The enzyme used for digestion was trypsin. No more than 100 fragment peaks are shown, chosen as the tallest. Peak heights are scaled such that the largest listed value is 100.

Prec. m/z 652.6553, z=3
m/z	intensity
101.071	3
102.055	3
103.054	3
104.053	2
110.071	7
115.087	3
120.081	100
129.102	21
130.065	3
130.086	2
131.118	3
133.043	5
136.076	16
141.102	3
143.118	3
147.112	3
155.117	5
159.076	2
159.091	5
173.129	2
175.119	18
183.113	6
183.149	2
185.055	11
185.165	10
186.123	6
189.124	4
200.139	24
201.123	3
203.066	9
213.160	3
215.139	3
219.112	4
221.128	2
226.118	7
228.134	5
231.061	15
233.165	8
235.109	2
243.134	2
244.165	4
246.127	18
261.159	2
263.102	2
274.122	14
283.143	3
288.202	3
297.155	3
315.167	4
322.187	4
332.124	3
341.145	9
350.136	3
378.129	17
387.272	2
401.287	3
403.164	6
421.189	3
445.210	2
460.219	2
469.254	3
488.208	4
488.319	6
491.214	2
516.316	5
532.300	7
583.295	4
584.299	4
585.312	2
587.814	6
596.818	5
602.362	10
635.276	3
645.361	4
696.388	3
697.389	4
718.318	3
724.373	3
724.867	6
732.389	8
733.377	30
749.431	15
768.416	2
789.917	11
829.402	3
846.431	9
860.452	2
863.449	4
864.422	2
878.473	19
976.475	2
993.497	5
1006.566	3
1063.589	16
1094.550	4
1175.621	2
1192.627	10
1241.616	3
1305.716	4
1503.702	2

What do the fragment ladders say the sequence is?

A precursor at m/z 652.6553 with charge 3+ means a neutral mass of 1954.944 Da.

With water plus a proton (19.018) as the starting point, the y ladder from the C-terminus reads:
y1 175.119: +156.101 = R
y2 288.202: +113.083 = L/I
y3 401.287: +113.085 = L/I
y4 488.319: +87.032 = S
y5 602.362: +114.043 = N
y6 749.431: +147.069 = F
y7 878.473: +129.042 = E
y8 1006.566: +128.093 = K
y9 1063.589: +57.023 = G
y10 1192.627: +129.038 = E
y11 1305.716: +113.089 = L/I
Intact peptide (MH+) less the final y ion: 650.24 = a gap of unknown composition

The b series goes from the N-terminus, and its starting value is a proton (1.007):
b2 231.061: +230.054 = a mass that would fit D + D
b3 378.129: +147.068 = F
b4 491.214: +113.085 = L/I

Between the cleavages of b 491.214 and y 1305.716, by the precursor mass: 160.03 = C(+57.02)

Result: [230.054]FLC[Carbamidomethyl]LEGKEFNSLLR, incomplete where a mass is shown. Leu and Ile weigh the same, so both are written L.

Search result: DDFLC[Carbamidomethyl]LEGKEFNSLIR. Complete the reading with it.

DD weighs 230.054, for the gap of 230.054.
Total: 1954.946 Da calculated, 1954.944 Da from the precursor.

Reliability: 99%
Peak annotations: 102.055 is imm E, 120.081 is imm F, 133.043 is imm C(cam), 173.129 is internal SL-CO, 175.119 is y1, 183.113 is internal SL-H2O, 186.123 is internal GK, 201.123 is internal SL, 203.066 is a2, 215.139 is internal LE-CO, 231.061 is b2, 233.165 is internal FL-CO, 235.109 is internal DF-CO, 243.134 is internal LE, 246.127 is internal LC[Carbamidomethyl]-CO, 261.159 is internal FL, 263.102 is internal DF, 274.122 is internal LC[Carbamidomethyl], 288.202 is y2, 297.155 is internal EGK-H2O, 315.167 is internal EGK, 350.136 is a3, 378.129 is b3, 401.287 is y3, 403.164 is internal C[Carbamidomethyl]LE, 421.189 is internal FLC[Carbamidomethyl], 488.319 is y4, 491.214 is b4, 532.300 is y9++, 587.814 is y10-H2O++, 596.818 is y10++, 602.362 is y5, 724.373 is y12-H2O++, 724.867 is y12-NH3++, 733.377 is y12++, 749.431 is y6, 789.917 is y13++, 863.449 is y14++, 878.473 is y7, 1006.566 is y8, 1063.589 is y9, 1192.627 is y10, 1305.716 is y11